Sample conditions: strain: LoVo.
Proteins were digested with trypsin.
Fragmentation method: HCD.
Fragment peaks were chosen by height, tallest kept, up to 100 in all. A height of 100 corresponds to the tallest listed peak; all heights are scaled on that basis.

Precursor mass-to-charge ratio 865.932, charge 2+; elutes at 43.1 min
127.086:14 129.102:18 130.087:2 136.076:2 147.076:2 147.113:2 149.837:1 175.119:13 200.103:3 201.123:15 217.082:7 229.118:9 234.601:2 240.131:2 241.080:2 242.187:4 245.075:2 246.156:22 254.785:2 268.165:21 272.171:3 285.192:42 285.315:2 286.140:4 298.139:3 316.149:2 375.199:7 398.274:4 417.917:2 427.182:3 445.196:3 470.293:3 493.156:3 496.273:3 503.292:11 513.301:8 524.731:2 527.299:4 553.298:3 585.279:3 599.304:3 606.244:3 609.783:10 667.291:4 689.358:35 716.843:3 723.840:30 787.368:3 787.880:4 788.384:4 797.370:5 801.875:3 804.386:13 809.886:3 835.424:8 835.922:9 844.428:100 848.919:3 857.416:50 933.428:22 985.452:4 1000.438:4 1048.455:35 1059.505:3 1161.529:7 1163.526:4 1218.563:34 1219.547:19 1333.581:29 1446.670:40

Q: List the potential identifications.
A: [Carbamyl]-LKLDGLDEDGEKEAR (confidence 0.99)

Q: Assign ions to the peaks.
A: a1 at 129.102; y1 at 175.119; int LD-CO at 201.123; int DE-CO at 217.082; int LD at 229.118; int KL at 242.187; int DE at 245.075; y2 at 246.156; b2-NH3 at 268.165; b2 at 285.192; int LDG at 286.140; y3 at 375.199; b3 at 398.274; b4-NH3 at 496.273; y4 at 503.292; b4 at 513.301; y9++ at 524.731; b5-NH3 at 553.298; y11++ at 609.783; y12++ at 667.291; y6 at 689.358; y13++ at 723.840; y14++ at 787.880; y14++ isotope at 788.384; y7 at 804.386; precursor-NH3++ at 857.416; y8 at 933.428; y9 at 1048.455; y10 at 1161.529; y11 at 1218.563; y12 at 1333.581; y13 at 1446.670

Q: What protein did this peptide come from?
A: Alpha-2-macroglobulin receptor-associated protein (LRPAP1, P30533), residues 96 to 110.

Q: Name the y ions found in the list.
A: y1, y2, y3, y4, y6, y7, y8, y9, y10, y11, y12, y13 and y14.

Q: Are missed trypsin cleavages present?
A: The chain stayed uncut after K2 and K12, which makes 2.

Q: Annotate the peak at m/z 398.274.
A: m/z 398.274 represents b3, namely the first 3 residues (LKL), charge 1+.